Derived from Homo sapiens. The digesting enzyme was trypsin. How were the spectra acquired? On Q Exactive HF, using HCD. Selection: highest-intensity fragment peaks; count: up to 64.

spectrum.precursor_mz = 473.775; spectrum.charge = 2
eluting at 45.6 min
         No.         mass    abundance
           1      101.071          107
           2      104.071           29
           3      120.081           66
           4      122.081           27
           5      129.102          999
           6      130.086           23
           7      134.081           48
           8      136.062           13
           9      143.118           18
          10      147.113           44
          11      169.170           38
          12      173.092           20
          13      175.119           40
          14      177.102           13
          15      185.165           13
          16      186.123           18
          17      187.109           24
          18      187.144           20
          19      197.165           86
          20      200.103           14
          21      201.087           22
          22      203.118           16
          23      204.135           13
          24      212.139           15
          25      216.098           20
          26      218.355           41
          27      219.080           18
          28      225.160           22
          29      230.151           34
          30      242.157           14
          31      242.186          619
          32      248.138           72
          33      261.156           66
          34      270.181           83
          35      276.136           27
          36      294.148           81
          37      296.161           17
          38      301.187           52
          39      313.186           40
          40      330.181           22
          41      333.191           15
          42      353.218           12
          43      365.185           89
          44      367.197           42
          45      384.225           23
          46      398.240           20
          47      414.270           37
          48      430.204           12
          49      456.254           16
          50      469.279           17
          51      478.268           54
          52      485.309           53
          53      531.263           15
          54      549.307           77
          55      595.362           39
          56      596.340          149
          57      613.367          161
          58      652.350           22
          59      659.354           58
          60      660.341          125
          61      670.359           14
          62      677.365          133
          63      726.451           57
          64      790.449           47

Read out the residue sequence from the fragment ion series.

The precursor's neutral mass is 945.535 Da, given m/z 473.775 and charge 2+.

From a start of water plus a proton (19.018), the y ions read from the C-terminal end:
y1 147.113: +128.095 = K
y2 294.148: +147.035 = M(+15.99)
y3 365.185: +71.037 = A
y4 478.268: +113.083 = L/I
y5 549.307: +71.039 = A
y6 677.365: +128.058 = Q
y7 790.449: +113.084 = L/I
Between the last y ion and the whole peptide (MH+): 156.09 = V with the terminal +57.02

From the N-terminus, the b series, with one proton (1.007) as its origin:
b2 270.181: +269.174 = maybe L/I + R; order not shown
b3 398.240: +128.059 = Q
b4 469.279: +71.039 = A

The matched sequence, (cam)-VIQALAM(ox)K, has a theoretical mass of 945.532 Da. The ladders do not distinguish L from I.

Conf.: 0.85
Explained peaks:
Q immonium	101.071
a1	129.102
y1-NH3	130.086
y1	147.113
QA internal	200.103
AM(ox) internal	219.080
y2-CH4SO	230.151
a2	242.186
b2	270.181
y2-H2O	276.136
y2	294.148
y3-CH4SO	301.187
IQA internal	313.186
y3	365.185
QALA internal	384.225
b3	398.240
y4-CH4SO	414.270
b4	469.279
y4	478.268
y5-CH4SO	485.309
y5	549.307
y6-CH4SO	613.367
y6-NH3	660.341
y6	677.365
y7-CH4SO	726.451
y7	790.449